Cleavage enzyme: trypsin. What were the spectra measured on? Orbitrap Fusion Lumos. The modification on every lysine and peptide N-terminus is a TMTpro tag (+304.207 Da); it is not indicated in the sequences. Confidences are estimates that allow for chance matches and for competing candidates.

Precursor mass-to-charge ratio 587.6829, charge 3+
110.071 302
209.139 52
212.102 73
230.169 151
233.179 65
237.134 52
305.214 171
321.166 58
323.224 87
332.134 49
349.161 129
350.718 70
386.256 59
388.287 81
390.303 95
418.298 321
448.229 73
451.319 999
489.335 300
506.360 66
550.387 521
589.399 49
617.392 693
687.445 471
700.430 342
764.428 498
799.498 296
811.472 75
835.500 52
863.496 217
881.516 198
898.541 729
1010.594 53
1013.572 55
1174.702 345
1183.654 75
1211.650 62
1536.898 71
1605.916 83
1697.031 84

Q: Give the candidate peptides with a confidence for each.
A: {"IAQM[Oxidation]VPNHVK": "very high, 99%"}

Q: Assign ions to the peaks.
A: 110.071 imm H; 209.139 internal-HV-CO; 212.102 internal-PN; 237.134 internal-HV; 305.214 intact tag; 349.161 internal-PNH; 390.303 a1; 418.298 b1; 448.229 internal-VPNH; 451.319 y1; 489.335 b2; 550.387 y2; 589.399 a3; 617.392 b3; 687.445 y3; 700.430 b4-CH4SO; 764.428 b4; 799.498 b5-CH4SO; 835.500 a5; 863.496 b5; 881.516 y5-NH3; 898.541 y5; 1010.594 b7-CH4SO; 1183.654 a8; 1211.650 b8

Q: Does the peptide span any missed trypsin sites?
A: There are none.

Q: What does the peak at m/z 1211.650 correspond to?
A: m/z 1211.650 = b8; the first 8 residues (IAQMVPNH), charge 1+.

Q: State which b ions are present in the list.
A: b1, b2, b3, b4, b5 and b8.

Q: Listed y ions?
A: y1, y2, y3 and y5.